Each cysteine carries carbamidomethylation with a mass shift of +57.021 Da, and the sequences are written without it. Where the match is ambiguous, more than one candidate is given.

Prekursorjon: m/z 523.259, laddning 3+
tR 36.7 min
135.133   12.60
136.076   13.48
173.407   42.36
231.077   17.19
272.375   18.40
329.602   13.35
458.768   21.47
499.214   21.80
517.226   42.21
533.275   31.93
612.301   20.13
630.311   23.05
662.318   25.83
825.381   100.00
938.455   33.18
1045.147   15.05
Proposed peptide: SAESAAIIYQ[+0.9840]WAEK
How sure: fairly confident, 90%
Intensity explained: 69% | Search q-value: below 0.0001 | Protein match: Phosphoserine aminotransferase (serC, A0A0D8FYL1) | Species: Ferrimicrobium acidiphilum
Assigned peaks: 136.08 -> imm(Y); 499.21 -> b6-H2O; 517.23 -> b6; 533.28 -> y4; 612.30 -> b7-H2O; 630.31 -> b7; 662.32 -> y5; 825.38 -> y6; 938.46 -> y7

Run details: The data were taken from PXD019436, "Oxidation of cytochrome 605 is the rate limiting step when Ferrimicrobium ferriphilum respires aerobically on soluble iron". The sample analysed here came from Ferrimicrobium acidiphilum DSM 19497. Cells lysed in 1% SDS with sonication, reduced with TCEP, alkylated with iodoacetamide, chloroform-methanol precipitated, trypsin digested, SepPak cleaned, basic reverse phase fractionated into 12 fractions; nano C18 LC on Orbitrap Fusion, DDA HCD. The digest was prepared with trypsin. The measurements used Orbitrap Fusion as the mass spectrometer and HCD for fragmentation.